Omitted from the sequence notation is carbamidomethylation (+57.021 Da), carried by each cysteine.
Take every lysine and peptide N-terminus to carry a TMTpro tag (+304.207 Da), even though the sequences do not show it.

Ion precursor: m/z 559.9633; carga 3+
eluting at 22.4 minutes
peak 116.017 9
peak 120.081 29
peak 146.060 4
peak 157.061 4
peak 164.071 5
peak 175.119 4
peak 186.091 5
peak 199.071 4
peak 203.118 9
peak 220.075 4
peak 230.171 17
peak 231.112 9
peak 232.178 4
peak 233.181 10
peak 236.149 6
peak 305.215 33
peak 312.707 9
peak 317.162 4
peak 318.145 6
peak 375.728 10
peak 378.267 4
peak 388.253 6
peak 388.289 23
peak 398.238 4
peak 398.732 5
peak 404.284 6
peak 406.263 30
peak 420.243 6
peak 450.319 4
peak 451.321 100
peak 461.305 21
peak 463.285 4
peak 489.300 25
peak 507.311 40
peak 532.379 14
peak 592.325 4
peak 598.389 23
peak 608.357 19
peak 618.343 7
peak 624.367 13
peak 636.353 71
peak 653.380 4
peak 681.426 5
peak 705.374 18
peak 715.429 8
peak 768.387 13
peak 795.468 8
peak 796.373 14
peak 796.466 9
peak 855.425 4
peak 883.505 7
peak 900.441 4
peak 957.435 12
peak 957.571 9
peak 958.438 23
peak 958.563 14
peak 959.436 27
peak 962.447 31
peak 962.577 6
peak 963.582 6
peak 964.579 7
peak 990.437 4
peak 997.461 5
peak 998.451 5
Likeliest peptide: TTECSNT(-h2o)FK
Confidence: 0.90
Runners-up: none close
PTMs: dehydration on T7; Elemental formula: C60[13C]14H118N14[15N]4O23S; Error: -0.5 ppm; Explained intensity: 49%; Bond coverage: 7 of 8; From protein: WD40 repeat-containing protein SMU1 (SMU1, Q2TAY7); Residues: 380-388; Taxon: Homo sapiens; Measured neutral mass: 1676.868 Da; Order not shown by the fragments: C4-S5
Matched peaks:
120.081 imm(F)
203.118 int T(-h2o)F-CO
231.112 int T(-h2o)F
305.215 tag ion
378.267 a1
398.238 y4²⁺
406.263 b1
451.321 y1
489.300 b2-H2O
507.311 b2
598.389 y2
608.357 a3
618.343 b3-H2O
636.353 b3
681.426 y3
795.468 y4
997.461 b6

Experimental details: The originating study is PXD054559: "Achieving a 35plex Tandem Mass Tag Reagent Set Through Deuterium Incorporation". The sample is from Homo sapiens. The digestion used trypsin. Fragmentation | HCD.